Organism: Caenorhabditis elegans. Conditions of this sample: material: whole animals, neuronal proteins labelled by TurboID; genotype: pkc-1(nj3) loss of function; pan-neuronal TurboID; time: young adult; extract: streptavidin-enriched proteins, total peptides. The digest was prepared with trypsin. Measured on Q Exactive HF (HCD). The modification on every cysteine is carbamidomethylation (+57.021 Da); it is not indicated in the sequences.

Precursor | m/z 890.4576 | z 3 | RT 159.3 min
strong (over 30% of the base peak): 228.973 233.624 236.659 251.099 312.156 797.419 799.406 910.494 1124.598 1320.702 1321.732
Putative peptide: YSPDTCILVVSNPVDVLTYVTWK, probability 60%
Measured neutral mass: 2668.351 Da
Fragment ions: 251.099 = b2, 797.419 = y6, 910.494 = y7, 1124.598 = y9, 1320.702 = y11